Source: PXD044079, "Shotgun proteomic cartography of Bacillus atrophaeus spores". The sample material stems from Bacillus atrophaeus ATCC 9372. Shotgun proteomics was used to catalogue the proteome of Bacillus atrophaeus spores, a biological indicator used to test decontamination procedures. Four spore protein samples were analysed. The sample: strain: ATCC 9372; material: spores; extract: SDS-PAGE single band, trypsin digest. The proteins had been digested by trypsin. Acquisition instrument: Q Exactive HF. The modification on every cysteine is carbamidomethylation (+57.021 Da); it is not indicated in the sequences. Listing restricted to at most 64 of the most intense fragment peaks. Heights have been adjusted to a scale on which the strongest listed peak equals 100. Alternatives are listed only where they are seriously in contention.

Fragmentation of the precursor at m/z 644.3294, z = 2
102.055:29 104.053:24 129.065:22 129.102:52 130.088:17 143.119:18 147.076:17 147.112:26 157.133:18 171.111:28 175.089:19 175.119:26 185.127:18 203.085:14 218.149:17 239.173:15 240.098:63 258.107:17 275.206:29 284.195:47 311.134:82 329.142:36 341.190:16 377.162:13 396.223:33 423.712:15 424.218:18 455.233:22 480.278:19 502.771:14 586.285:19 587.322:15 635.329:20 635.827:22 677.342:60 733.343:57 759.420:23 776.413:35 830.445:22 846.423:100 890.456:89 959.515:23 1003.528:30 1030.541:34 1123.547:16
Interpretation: EQAILFMNHGK
P(correct): 99%
Modified residues: none
Calculated monoisotopic mass: 1286.6441 Da
Cleavages seen: 8 of 10
Taxon: Bacillus atrophaeus
Measured neutral mass: 1286.644 Da
Interpreted peaks: y7 at 846.423, b3-H2O at 311.134, b2-H2O at 240.098, y6 at 733.343, y1-H2O at 129.102, b3 at 329.142, y9 at 1030.541, a1 at 102.055, y1 at 147.112, immonium M at 104.053, y8 at 959.515, precursor-H2O++ M+1 at 635.827, y4 at 455.233, precursor-H2O++ at 635.329, y5 at 586.285, internal AI-CO at 157.133, internal AI at 185.127, b4-H2O at 424.218, y1-NH3 at 130.088, b2 at 258.107, b10-H2O at 1123.547, y3 at 341.190, y7++ at 423.712